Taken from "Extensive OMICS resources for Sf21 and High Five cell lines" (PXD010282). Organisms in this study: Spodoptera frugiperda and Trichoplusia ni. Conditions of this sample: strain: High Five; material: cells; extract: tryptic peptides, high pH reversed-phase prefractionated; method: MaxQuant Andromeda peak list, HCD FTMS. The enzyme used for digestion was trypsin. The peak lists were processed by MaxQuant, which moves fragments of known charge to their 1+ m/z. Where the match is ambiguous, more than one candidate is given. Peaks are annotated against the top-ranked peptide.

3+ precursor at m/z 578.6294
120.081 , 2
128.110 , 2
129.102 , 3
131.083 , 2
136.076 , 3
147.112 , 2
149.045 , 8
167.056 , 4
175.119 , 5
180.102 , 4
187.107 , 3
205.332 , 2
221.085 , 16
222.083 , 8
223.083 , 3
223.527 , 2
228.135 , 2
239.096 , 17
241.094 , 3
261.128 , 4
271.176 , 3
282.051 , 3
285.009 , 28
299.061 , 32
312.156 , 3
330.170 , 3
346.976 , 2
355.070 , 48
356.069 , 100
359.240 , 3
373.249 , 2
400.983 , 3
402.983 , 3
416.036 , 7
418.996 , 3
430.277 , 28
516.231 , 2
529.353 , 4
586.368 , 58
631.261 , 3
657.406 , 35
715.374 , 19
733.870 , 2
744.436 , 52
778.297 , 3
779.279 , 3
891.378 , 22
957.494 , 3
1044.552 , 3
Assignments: 175.119 y1+, 359.240 y3+, 430.277 y4+, 586.368 y6+, 657.406 y7+, 744.436 y8+, 261.128 b2+, 891.378 b7+, 271.176 y2-NH3+, 228.135 internal AGV, 516.231 internal KEEE
Assignment: IM(+15.99)KEEEDVSAGVAAIR (99%)
Modified residues: oxidation on M2
Precursor mass error: -0.1 ppm
Share of listed intensity explained: 37%
Bond coverage: 8 of 15
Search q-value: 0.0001
Measured neutral mass: 1732.866 Da